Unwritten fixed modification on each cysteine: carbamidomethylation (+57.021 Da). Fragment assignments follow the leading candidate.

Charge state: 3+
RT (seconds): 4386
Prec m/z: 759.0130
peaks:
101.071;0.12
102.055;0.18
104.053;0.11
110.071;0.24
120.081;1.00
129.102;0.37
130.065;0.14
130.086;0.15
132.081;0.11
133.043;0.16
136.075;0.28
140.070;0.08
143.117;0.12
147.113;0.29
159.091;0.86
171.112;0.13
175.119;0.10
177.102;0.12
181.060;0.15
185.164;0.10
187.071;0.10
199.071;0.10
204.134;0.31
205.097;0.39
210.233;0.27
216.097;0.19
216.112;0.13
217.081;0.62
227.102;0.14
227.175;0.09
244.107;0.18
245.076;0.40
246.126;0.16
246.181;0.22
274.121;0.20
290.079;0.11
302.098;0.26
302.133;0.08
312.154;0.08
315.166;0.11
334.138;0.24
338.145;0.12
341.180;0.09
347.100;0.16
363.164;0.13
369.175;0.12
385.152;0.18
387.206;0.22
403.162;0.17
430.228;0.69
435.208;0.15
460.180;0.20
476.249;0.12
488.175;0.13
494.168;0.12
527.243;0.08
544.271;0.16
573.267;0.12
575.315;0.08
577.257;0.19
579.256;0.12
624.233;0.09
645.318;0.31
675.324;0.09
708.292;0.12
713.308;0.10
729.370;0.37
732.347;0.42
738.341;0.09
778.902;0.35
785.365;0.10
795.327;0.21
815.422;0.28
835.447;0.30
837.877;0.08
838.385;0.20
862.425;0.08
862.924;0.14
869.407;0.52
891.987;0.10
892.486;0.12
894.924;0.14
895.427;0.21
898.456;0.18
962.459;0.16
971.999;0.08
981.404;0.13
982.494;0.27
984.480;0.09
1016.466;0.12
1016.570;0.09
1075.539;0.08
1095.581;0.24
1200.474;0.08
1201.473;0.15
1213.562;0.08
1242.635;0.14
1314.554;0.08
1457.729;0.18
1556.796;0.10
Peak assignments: y1 = 147.113, y2 = 204.134, y4 = 430.228, y5 = 544.271, y6 = 645.318, y8 = 815.422, y9 = 962.459, y10 = 1075.539, y15++ = 837.877, b2 = 245.076, b3 = 302.098, b4 = 488.175, b10 = 1200.474, y1-H2O = 129.102, y1-NH3 = 130.086, y3-H2O = 315.166, y5-NH3 = 527.243, y9-CH4SO = 898.456, a2 = 217.081, a4 = 460.180, int. AEH = 338.145, imm(E) = 102.055, imm(M) = 104.053, imm(H) = 110.071, imm(W) = 159.091
Interpretation: DEGWLAEHMMIM[Oxidation]GLTNPEGK
Probability: 0.99
Molecular formula: C97H151N25O32S3 | Monoisotopic mass: 2274.0119 Da | Precursor error: +2.3 ppm | Observed mass: 2274.017 Da | Residues the ladder does not order: D1-E2, A6-M10, G13-L14, P17-E18

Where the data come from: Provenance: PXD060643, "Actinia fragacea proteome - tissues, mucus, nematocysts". organism=Actinia fragacea. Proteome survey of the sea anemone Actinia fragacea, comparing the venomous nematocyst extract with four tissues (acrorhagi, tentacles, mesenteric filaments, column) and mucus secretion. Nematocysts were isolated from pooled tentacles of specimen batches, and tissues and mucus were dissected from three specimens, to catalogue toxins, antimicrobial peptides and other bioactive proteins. Experimental condition: material: nematocysts; extract: SDT buffer protein extract, trypsin digest. Cleavage enzyme: trypsin. Which instrument? Q Exactive HF.